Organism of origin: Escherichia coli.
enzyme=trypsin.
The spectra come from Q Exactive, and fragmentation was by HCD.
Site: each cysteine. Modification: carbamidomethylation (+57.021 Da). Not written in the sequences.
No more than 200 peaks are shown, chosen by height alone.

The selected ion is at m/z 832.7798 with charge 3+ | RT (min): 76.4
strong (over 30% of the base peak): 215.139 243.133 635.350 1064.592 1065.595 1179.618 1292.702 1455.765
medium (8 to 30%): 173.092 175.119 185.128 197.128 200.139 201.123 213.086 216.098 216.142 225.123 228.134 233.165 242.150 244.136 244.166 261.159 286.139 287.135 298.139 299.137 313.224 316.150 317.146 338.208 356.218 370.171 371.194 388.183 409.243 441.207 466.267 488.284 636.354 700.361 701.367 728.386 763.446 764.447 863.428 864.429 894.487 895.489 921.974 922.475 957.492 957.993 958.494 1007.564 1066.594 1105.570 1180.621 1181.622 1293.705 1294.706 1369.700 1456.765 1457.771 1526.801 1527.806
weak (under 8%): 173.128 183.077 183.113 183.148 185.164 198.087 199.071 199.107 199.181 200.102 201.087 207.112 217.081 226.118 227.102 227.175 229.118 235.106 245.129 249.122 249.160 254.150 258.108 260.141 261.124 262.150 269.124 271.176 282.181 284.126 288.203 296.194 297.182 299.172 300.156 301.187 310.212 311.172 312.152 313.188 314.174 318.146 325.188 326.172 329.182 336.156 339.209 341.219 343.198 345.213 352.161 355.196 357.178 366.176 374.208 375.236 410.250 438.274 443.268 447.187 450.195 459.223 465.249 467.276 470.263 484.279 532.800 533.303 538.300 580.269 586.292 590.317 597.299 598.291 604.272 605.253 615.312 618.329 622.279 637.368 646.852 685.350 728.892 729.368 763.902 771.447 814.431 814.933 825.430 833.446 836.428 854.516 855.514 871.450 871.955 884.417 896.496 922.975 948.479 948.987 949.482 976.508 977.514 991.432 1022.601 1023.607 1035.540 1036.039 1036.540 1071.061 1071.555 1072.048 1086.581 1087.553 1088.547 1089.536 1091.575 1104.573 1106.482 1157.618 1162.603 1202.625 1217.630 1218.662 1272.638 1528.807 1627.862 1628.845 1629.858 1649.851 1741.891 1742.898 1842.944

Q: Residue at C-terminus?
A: The residue is arginine (R).

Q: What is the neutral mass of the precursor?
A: 2495.318 Da [(m/z − 1.00728) × 3].

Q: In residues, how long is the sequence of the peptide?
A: 23 amino acid residues.

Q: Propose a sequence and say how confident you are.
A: ELLAGVATNTAYLDGLMKPYLSR - 99%

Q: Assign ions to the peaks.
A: {"173.092": "int AT", "173.128": "int LS-CO", "175.119": "y1", "183.113": "int LS-H2O", "185.128": "int LA", "198.087": "int TN-H2O", "199.181": "int LL-CO", "201.123": "int LS", "207.112": "int AY-CO", "215.139": "a2", "216.098": "int TN", "216.142": "a2 isotope", "225.123": "b2-H2O", "227.175": "int LL", "228.134": "int AGV", "229.118": "int LD", "235.106": "int AY", "242.150": "int LAG", "243.133": "b2", "244.136": "b2 isotope", "245.129": "int LM", "260.141": "int MK", "261.124": "int PY", "262.150": "y2", "269.124": "int ATN-H2O", "286.139": "int LDG", "287.135": "int ATN", "299.137": "int TNT-H2O", "299.172": "int AGVA", "317.146": "int TNT", "318.146": "int TAY-H2O", "329.182": "int GVAT", "336.156": "int TAY", "338.208": "b3-H2O", "339.209": "b3-H2O isotope", "341.219": "int LAGV", "356.218": "b3", "374.208": "int PYL", "375.236": "y3", "388.183": "int ATNT", "409.243": "b4-H2O", "410.250": "b4-H2O isotope", "450.195": "int NTAY", "466.267": "b5-H2O", "484.279": "b5", "532.800": "y9++", "533.303": "y9++ isotope", "538.300": "y4", "590.317": "y10++", "618.329": "y5-NH3", "635.350": "y5", "636.354": "y5 isotope", "646.852": "y11++", "728.386": "y12++", "728.892": "y12++ isotope", "763.446": "y6", "763.902": "y13++", "764.447": "y6 isotope", "814.431": "y14++", "814.933": "y14++ isotope", "871.450": "y15++", "871.955": "y15++ isotope", "894.487": "y7", "895.489": "y7 isotope", "896.496": "y7 2nd isotope", "921.974": "y16++", "922.475": "y16++ isotope", "922.975": "y16++ 2nd isotope", "948.479": "y17-H2O++", "948.987": "y17-NH3++", "949.482": "y17-NH3++ isotope", "957.492": "y17++", "957.993": "y17++ isotope", "958.494": "y17++ 2nd isotope", "1007.564": "y8", "1035.540": "y19++", "1036.039": "y19++ isotope", "1036.540": "y19++ 2nd isotope", "1064.592": "y9", "1065.595": "y9 isotope", "1066.594": "y9 2nd isotope", "1071.061": "y20++", "1071.555": "y20++ isotope", "1072.048": "y20++ 2nd isotope", "1179.618": "y10", "1180.621": "y10 isotope", "1181.622": "y10 2nd isotope", "1292.702": "y11", "1293.705": "y11 isotope", "1294.706": "y11 2nd isotope", "1455.765": "y12", "1456.765": "y12 isotope", "1457.771": "y12 2nd isotope", "1526.801": "y13", "1527.806": "y13 isotope", "1528.807": "y13 2nd isotope", "1627.862": "y14", "1741.891": "y15", "1742.898": "y15 isotope", "1842.944": "y16"}